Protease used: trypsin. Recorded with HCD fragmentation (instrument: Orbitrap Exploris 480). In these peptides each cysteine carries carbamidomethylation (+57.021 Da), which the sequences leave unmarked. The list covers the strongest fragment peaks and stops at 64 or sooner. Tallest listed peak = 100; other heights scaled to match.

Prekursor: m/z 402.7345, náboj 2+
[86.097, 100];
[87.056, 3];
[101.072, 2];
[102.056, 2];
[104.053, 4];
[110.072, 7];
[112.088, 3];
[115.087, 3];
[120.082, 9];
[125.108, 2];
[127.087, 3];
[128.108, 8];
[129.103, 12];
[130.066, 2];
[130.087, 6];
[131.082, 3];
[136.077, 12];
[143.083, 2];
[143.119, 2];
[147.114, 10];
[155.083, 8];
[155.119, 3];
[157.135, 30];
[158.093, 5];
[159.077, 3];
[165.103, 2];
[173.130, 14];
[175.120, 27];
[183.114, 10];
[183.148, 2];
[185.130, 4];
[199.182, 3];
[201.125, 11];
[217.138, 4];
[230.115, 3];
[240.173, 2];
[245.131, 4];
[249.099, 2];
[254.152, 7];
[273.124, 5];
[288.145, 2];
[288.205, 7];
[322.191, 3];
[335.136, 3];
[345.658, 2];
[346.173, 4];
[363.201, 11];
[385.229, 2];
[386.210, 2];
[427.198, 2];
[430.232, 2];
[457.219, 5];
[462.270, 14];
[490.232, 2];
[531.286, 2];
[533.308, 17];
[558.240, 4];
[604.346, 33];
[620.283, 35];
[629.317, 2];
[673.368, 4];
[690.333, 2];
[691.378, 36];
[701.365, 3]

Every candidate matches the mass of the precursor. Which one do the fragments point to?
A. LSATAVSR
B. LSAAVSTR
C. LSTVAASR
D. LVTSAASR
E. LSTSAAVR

LSAAVSTR, listed as B. For the b and y ions, the match counts are 5 for A, 7 for B, 4 for C, 2 for D and 5 for E.

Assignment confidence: 99%
Interpreted peaks: 86.097 [imm L/I] | 112.088 [imm R-NH3] | 115.087 [internal AA-CO] | 131.082 [internal SA-CO] | 143.083 [internal AA] | 158.093 [y1-NH3] | 159.077 [internal SA] | 173.130 [a2] | 175.120 [y1] | 183.114 [b2-H2O] | 201.125 [b2] | 230.115 [internal SAA] | 254.152 [b3-H2O] | 346.173 [y3-NH3] | 363.201 [y3] | 462.270 [y4] | 533.308 [y5] | 604.346 [y6] | 673.368 [y7-H2O] | 691.378 [y7]